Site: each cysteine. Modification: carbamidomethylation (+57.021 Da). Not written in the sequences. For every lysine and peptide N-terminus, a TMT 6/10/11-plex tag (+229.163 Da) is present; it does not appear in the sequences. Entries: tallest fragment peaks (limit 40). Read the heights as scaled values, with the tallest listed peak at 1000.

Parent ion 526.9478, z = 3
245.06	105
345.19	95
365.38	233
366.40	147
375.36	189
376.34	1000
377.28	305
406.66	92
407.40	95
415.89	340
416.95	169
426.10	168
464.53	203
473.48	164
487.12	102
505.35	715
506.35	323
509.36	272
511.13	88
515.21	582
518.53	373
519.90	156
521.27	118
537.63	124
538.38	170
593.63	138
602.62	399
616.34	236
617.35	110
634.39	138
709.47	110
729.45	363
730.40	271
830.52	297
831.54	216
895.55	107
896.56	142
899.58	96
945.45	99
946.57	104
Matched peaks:
* 365.38 = b(4) 2+
* 375.36 = y(4) 2+
* 376.34 = y(1)
* 377.28 = y(1) iso1
* 415.89 = b(5) 2+
* 426.10 = y(5) 2+
* 473.48 = b(6) 2+ or y(6)-H2O 2+
* 505.35 = y(2)
* 506.35 = y(2) iso1
* 521.27 = parent-H2O 3+
* 602.62 = b(8) 2+
* 616.34 = b(3)
* 634.39 = y(3)
* 729.45 = b(4)
* 830.52 = b(5)
* 945.45 = b(6)
* 946.57 = y(6)-NH3
Ranking:
1. QEELTDEEK	very strong
Mods: only the fixed ones | Chemical formula: C61[13C]8H113N13[15N]2O26 | Monoisotopic mass: 1577.8190 Da | Explained intensity: 57% | Backbone bonds with an ion: 6 of 8 | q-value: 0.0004 | Source protein: Rabphilin-3A (Rph3a, P47708)

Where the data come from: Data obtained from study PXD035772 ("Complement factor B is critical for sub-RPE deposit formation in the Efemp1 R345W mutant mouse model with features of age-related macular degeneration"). Species of origin: Mus musculus. Digested with trypsin. Acquired on Orbitrap Fusion Lumos with CID. Fragment masses are of low resolution, good to about 0.5 m/z.